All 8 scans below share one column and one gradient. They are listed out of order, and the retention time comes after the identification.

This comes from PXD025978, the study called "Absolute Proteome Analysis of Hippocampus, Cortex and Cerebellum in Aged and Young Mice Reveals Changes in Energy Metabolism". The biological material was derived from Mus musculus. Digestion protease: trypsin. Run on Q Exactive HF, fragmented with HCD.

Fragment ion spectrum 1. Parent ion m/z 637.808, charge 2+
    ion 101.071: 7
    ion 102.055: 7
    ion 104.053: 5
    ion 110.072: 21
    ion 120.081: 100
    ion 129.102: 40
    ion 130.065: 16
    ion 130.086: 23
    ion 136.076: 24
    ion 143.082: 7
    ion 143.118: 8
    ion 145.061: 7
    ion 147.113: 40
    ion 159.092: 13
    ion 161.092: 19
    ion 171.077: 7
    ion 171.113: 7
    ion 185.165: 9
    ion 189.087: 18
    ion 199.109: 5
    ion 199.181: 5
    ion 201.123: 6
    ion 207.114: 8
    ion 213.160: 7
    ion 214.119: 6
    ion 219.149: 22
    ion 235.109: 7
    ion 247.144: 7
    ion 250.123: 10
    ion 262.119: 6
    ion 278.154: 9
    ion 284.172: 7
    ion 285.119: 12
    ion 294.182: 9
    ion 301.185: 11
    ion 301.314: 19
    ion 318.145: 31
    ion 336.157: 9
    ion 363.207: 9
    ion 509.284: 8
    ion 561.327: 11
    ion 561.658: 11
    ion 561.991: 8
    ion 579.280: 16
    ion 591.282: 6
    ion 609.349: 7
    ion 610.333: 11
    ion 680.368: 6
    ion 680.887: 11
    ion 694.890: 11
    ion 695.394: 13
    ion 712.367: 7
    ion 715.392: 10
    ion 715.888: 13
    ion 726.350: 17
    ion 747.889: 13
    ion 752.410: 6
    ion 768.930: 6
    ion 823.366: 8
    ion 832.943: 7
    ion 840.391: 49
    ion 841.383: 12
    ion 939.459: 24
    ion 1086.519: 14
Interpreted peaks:
- 147.113: y(1) +K
- 250.123: y(2) +C
- 363.207: y(3) +I
- 579.280: y(5) +TD
- 726.350: y(6) +F
- 840.391: y(7) +N
- 939.459: y(8) +V
- 1086.519: y(9) +F
- 189.087: b(2) +TS
- 336.157: b(3) +F
- 129.102: y(1)-H2O
- 130.086: y(1)-NH3
- 823.366: y(7)-NH3
- 171.077: b(2)-H2O
- 318.145: b(3)-H2O
- 161.092: a(2)
- 207.114: int SF-CO
- 214.119: int VN
- 219.149: int FV-CO
- 235.109: int SF
- 247.144: int FV
- 262.119: int NF
- 120.081: immonium F
Possible peptides: {"TSFVNFTDICK": "high, 99%"}
tR = 90.3 min

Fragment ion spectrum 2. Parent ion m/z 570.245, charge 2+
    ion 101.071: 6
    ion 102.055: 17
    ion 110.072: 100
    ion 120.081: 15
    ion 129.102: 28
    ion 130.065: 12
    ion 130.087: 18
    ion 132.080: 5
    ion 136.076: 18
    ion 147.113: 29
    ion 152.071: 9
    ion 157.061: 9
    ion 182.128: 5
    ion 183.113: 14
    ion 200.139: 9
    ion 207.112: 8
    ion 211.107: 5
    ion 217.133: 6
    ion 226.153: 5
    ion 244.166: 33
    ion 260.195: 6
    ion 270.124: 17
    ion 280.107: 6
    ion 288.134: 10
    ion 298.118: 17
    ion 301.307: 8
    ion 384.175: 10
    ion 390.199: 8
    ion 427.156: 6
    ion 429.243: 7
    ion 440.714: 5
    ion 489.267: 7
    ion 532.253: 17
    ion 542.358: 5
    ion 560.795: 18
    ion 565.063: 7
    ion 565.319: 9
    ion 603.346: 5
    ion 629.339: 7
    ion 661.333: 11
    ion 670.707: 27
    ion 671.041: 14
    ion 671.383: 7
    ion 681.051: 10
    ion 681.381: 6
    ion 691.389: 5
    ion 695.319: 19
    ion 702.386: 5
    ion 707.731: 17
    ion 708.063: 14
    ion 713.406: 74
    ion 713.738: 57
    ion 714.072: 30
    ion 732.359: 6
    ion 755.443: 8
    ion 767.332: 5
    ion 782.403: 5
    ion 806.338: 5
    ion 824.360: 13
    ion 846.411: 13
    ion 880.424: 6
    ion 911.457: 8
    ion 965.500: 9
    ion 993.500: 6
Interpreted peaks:
- 147.113: y(1) +K
- 244.166: y(2) +P
- 429.243: y(4) +GQ
- 532.253: y(5) +C
- 695.319: y(6) +Y
- 824.360: y(7) +E
- 129.102: y(1)-H2O
- 130.087: y(1)-NH3
- 226.153: y(2)-H2O
- 298.118: b(2)-H2O
- 102.055: a(1)
- 288.134: a(2)
- 101.071: immonium Q
- 136.076: immonium Y
Possible peptides: {"EWEYCGQPK": "high, 99%"}
tR = 44.2 min

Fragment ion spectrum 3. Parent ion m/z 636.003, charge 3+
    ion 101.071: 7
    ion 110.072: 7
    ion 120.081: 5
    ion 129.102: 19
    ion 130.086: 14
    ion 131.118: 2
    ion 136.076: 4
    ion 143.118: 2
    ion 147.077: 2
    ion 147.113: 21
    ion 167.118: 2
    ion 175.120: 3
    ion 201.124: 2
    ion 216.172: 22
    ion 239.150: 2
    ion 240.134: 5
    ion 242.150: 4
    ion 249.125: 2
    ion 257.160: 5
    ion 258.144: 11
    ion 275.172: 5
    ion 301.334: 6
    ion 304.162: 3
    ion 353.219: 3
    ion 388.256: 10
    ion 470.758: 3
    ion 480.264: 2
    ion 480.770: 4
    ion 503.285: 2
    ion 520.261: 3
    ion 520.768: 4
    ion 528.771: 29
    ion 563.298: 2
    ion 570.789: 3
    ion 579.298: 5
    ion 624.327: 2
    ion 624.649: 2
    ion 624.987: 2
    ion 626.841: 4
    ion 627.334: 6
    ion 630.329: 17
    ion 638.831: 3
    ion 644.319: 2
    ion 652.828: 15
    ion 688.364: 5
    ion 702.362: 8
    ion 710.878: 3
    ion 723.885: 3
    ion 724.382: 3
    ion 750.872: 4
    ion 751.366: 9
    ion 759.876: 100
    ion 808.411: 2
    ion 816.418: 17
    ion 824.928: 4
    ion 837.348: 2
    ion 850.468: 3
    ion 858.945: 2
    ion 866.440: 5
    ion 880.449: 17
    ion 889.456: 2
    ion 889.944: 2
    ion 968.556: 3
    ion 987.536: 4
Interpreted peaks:
- 147.113: y(1) +K
- 275.172: y(2) +Q
- 388.256: y(3) +L
- 503.285: y(4) +D
- 850.468: y(7) +TFV
- 528.771: b(8)++
- 579.298: b(9)++ +T
- 652.828: b(10)++ +F
- 702.362: b(11)++ +V
- 759.876: b(12)++ +D
- 816.418: b(13)++ +L
- 880.449: b(14)++ +Q
- 129.102: y(1)-H2O
- 130.086: y(1)-NH3
- 257.160: y(2)-H2O
- 258.144: y(2)-NH3
- 520.261: b(8)-NH3++
- 644.319: b(10)-NH3++
- 750.872: b(12)-H2O++
- 751.366: b(12)-NH3++
- 630.329: precursor-NH3+++
- 242.150: int LQ
- 249.125: int TF
- 101.071: immonium Q
- 110.072: immonium H
- 120.081: immonium F
- 136.076: immonium Y
Possible peptides: {"LRRQHSYDTFVDLQK": "high, 99%"}
tR = 41.1 min

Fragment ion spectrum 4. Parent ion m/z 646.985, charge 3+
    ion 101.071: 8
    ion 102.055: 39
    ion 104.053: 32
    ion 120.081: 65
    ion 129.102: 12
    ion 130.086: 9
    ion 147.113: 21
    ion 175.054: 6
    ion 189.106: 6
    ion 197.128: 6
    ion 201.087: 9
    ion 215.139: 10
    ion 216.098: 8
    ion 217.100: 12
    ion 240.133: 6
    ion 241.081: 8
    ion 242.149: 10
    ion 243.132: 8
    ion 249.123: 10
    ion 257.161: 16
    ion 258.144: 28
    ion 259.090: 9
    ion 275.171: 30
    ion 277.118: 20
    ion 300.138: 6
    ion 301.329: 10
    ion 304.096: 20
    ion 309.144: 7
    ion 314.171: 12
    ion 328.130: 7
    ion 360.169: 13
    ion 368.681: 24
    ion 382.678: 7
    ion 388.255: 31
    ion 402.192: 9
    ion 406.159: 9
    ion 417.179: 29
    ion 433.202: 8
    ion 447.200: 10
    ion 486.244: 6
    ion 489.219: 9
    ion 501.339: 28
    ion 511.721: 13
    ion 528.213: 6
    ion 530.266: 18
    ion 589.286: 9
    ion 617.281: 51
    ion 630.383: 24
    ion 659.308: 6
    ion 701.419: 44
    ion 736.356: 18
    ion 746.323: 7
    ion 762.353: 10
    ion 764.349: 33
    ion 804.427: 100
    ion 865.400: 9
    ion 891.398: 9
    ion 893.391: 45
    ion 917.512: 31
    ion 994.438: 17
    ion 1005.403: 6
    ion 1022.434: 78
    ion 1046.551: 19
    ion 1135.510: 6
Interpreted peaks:
- 147.113: y(1) +K
- 275.171: y(2) +Q
- 388.255: y(3) +L
- 501.339: y(4) +L
- 630.383: y(5) +E
- 701.419: y(6) +A
- 804.427: y(7) +C
- 917.512: y(8) +L
- 1046.551: y(9) +E
- 402.192: b(3) +MNR
- 489.219: b(4) +S
- 617.281: b(5) +Q
- 309.144: b(5)++
- 764.349: b(6) +F
- 382.678: b(6)++
- 893.391: b(7) +E
- 447.200: b(7)++
- 1022.434: b(8) +E
- 511.721: b(8)++
- 1135.510: b(9) +L
- 129.102: y(1)-H2O
- 130.086: y(1)-NH3
- 257.161: y(2)-H2O
- 258.144: y(2)-NH3
- 300.138: b(5)-H2O++
- 1005.403: b(8)-NH3
- 589.286: a(5)
- 736.356: a(6)
- 865.400: a(7)
- 994.438: a(8)
- 175.054: int CA
- 189.106: int LC-CO
- 201.087: int AE
- 215.139: int EL-CO
- 216.098: int SQ
- 217.100: int LC
- 241.081: int EE-H2O
- 242.149: int LQ
- 243.132: int EL
- 249.123: int FE-CO
- 259.090: int EE
- 277.118: int FE
- 304.096: int CAE
- 314.171: int AEL
- 406.159: int FEE
- 417.179: int ELCA
- 486.244: int NRSQ
- 101.071: immonium Q
- 102.055: immonium E
- 104.053: immonium M
- 120.081: immonium F
Possible peptides: {"MNRSQFEELCAELLQK": "high, 99%"}
tR = 104.0 min

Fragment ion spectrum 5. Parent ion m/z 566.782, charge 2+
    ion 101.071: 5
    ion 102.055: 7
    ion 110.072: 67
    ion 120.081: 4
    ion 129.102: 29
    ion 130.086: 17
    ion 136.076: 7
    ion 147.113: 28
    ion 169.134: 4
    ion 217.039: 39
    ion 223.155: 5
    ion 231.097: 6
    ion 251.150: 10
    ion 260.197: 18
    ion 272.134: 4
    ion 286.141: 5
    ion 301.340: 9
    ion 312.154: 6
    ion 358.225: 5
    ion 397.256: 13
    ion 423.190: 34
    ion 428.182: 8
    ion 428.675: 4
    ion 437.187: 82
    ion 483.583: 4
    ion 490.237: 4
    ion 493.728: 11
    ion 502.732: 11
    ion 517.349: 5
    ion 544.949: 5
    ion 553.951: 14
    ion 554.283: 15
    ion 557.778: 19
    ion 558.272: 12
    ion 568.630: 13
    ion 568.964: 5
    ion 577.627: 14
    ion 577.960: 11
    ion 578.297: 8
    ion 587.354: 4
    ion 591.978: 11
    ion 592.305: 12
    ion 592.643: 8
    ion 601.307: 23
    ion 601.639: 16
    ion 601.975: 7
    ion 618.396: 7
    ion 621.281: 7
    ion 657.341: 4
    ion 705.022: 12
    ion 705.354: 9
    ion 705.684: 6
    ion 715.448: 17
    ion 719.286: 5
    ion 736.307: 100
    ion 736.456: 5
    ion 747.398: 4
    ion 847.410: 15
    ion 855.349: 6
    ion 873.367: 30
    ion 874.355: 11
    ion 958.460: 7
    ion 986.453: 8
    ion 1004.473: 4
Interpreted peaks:
- 147.113: y(1) +K
- 260.197: y(2) +L
- 397.256: y(3) +H
- 272.134: b(2) +RD
- 490.237: b(4) +AF
- 621.281: b(5) +M
- 736.307: b(6) +D
- 873.367: b(7) +H
- 437.187: b(7)++
- 986.453: b(8) +L
- 493.728: b(8)++
- 129.102: y(1)-H2O
- 130.086: y(1)-NH3
- 719.286: b(6)-NH3
- 855.349: b(7)-H2O
- 428.182: b(7)-H2O++
- 428.675: b(7)-NH3++
- 958.460: a(8)
- 557.778: precursor-H2O++
- 558.272: precursor-NH3++
- 223.155: int HL-CO
- 251.150: int HL
- 110.072: immonium H
- 120.081: immonium F
Possible peptides: {"RDAFMDHLK": "high, 99%"}
tR = 34.4 min

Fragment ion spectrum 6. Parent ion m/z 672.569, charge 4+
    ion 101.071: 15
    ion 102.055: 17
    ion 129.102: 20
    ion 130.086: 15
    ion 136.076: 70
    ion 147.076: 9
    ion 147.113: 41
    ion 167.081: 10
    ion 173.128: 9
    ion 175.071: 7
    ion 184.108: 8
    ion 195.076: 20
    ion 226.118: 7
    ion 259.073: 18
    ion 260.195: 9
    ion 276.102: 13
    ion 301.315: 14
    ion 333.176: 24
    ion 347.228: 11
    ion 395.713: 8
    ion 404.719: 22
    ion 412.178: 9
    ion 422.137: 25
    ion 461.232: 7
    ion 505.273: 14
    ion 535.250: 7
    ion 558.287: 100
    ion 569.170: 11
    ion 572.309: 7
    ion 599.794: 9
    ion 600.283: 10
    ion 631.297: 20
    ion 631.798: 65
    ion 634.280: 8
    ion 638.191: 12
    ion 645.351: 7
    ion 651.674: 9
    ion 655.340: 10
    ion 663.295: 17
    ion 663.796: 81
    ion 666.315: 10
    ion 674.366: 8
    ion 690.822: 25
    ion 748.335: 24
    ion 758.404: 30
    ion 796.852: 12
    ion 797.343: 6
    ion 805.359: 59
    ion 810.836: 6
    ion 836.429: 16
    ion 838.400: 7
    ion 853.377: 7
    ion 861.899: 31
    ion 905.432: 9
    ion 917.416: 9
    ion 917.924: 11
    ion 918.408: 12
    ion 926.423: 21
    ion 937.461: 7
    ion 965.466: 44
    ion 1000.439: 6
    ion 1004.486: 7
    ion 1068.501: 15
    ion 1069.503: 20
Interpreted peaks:
- 147.113: y(1) +K
- 260.195: y(2) +L
- 347.228: y(3) +S
- 666.315: y(6) +SCE
- 634.280: y(11)++
- 690.822: y(12)++ +L
- 748.335: y(13)++ +D
- 805.359: y(14)++ +N
- 861.899: y(15)++ +L
- 926.423: y(16)++ +E
- 838.400: y(21)+++
- 175.071: b(2) +SS
- 572.309: b(5) +LRQ
- 836.429: b(7) +TY
- 965.466: b(8) +E
- 129.102: y(1)-H2O
- 130.086: y(1)-NH3
- 796.852: y(14)-NH3++
- 853.377: y(15)-NH3++
- 917.416: y(16)-H2O++
- 147.076: a(2)
- 101.071: immonium Q
- 102.055: immonium E
- 136.076: immonium Y
- 917.924: y(16)-H2O++ 13C
Possible peptides: {"SSLRQTYELNDLNRDSESCESLK": "high, 99%"}
Probably mixed in: QM(+15.99)YM(+15.99)SLPQGEK, 2+, precursor 672.30. Ions: b(2) 276.102, y(3) 333.176, y(4) 461.232, y(5) 558.287, y(7) 758.404, y(8) 905.432, y(9) 1068.501
tR = 58.1 min

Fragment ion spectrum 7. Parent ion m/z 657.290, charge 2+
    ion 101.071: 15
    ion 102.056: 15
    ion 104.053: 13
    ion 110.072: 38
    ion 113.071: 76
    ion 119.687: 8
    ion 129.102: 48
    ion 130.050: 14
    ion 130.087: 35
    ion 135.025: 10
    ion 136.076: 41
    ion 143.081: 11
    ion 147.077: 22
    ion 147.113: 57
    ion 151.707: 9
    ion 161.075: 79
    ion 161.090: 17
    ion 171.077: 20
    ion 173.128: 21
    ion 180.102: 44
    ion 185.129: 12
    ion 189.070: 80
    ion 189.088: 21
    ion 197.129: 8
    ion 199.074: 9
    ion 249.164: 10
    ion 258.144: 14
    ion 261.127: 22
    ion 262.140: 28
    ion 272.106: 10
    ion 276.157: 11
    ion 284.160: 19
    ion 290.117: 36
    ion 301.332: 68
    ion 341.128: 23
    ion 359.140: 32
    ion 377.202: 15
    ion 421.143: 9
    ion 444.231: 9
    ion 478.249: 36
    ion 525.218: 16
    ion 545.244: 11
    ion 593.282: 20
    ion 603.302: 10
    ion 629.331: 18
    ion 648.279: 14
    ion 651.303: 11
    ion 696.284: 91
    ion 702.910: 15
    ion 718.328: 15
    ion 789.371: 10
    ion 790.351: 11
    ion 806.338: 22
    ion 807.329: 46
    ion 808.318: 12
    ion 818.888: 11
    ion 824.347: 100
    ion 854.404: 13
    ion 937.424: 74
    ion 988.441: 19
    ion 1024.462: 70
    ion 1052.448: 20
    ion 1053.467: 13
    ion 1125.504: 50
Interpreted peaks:
- 147.113: y(1) +K
- 276.157: y(2) +E
- 377.202: y(3) +T
- 478.249: y(4) +T
- 593.282: y(5) +D
- 696.284: y(6) +C
- 824.347: y(7) +Q
- 937.424: y(8) +L
- 1024.462: y(9) +S
- 1125.504: y(10) +T
- 189.070: b(2) +GM
- 290.117: b(3) +T
- 129.102: y(1)-H2O
- 130.087: y(1)-NH3
- 258.144: y(2)-H2O
- 806.338: y(7)-H2O
- 807.329: y(7)-NH3
- 272.106: b(3)-H2O
- 359.140: b(4)-H2O
- 161.075: a(2)
- 648.279: precursor-H2O++
- 171.077: int TS-H2O
- 189.088: int TS
- 101.071: immonium Q
- 102.056: immonium E
- 104.053: immonium M
Possible peptides: {"GMTSLQCDTTEK": "high, 99%"}
tR = 38.7 min

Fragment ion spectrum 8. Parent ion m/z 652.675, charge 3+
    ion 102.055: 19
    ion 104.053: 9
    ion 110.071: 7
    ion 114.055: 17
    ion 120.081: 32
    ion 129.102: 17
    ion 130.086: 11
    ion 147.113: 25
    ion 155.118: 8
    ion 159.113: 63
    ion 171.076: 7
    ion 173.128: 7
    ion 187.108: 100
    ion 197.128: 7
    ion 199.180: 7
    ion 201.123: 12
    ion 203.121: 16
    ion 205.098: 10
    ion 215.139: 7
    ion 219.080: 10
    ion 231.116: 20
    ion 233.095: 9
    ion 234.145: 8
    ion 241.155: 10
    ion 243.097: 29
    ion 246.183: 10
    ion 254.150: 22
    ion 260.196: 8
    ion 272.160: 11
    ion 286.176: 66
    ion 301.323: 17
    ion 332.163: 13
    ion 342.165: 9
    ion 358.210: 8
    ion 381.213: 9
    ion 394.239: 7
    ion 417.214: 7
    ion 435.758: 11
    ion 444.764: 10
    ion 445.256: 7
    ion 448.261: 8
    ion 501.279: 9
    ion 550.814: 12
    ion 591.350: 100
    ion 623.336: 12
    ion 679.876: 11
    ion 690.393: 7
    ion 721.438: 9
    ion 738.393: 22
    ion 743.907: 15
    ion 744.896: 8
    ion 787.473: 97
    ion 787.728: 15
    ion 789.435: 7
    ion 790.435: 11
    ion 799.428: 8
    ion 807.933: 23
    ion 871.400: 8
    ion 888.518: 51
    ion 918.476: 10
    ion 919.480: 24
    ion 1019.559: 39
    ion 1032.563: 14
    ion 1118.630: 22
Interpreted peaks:
- 147.113: y(1) +K
- 246.183: y(2) +V
- 448.261: y(4) +AM
- 623.336: y(11)++
- 679.876: y(12)++ +L
- 743.907: y(13)++ +Q
- 807.933: y(14)++ +Q
- 114.055: b(1) +(+42.01)-A
- 243.097: b(2) +E
- 342.165: b(3) +V
- 129.102: y(1)-H2O
- 130.086: y(1)-NH3
- 799.428: y(14)-NH3++
- 102.055: immonium E
- 104.053: immonium M
Possible peptides: {"(+42.01)-AEVQQLRVQEAVDAMVK": "fairly high, 90%"}
Probably mixed in: SVVMTPVPLFSK, 2+, precursor 652.87. Ions: b(2) 187.108, y(2) 234.145, b(3) 286.176, y(3) 381.213, b(4) 417.214, y(5) 591.350, y(7) 787.473, y(8) 888.518, y(9) 1019.559, y(10) 1118.630
tR = 96.8 min